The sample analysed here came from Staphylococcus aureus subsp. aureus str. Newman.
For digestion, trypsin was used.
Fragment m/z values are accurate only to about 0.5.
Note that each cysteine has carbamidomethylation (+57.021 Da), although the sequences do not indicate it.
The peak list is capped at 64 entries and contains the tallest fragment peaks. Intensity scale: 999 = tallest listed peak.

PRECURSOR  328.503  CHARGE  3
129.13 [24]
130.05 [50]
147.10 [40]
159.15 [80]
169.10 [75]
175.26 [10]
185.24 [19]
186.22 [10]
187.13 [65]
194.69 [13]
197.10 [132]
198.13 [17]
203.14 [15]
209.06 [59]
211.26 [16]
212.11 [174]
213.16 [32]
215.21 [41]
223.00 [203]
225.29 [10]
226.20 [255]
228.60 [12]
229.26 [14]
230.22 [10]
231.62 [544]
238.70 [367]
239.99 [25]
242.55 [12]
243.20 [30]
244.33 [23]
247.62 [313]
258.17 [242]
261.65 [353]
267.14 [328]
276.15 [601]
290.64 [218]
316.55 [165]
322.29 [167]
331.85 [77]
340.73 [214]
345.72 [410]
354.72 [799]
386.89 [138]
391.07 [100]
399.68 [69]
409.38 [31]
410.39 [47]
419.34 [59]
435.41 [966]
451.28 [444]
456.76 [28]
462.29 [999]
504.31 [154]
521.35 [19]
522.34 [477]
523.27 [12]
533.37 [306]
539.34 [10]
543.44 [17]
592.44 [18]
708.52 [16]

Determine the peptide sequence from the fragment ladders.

A precursor at m/z 328.503 with charge 3+ means a neutral mass of 982.487 Da.

y ladder (C-terminus first), start = water + proton (19.018):
y1 147.10: +128.08 = K/Q
y2 276.15: +129.05 = E
y3 462.29: +186.14 = W
y4 533.37: +71.08 = A
From the last y ion to the intact peptide (MH+): 450.12 = an unassigned stretch

Start at 1.007 (a proton) and follow the b series from the N-terminus:
b2 209.06: +208.05 = a gap that could be A + H
b3 322.29: +113.23 = L/I
b4 451.28: +128.99 = E
b5 522.34: +71.06 = A
Gap from the last b ion to MH+ - H2O: 443.14 = an unassigned stretch

Putting the steps together: <gap 208.05>LEAWE(K/Q). This is not a full sequence. Any L could be I.

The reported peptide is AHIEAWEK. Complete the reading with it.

Gap 208.05 -> AH (208.096)
The peptide's calculated mass is 982.487 Da.

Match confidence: 99%
Interpreted peaks: 129.13 -> y1-H2O, 147.10 -> y1, 159.15 -> immonium W, 209.06 -> b2, 226.20 -> b4^2+, 258.17 -> y2-H2O or y4-H2O^2+, 261.65 -> b5^2+, 267.14 -> y4^2+, 276.15 -> y2, 322.29 -> b3, 331.85 -> y5^2+, 345.72 -> b6-H2O^2+, 354.72 -> b6^2+, 410.39 -> b7-H2O^2+, 419.34 -> b7^2+, 451.28 -> b4, 456.76 -> y7^2+, 462.29 -> y3, 504.31 -> b5-H2O, 522.34 -> b5, 523.27 -> b5 13C, 533.37 -> y4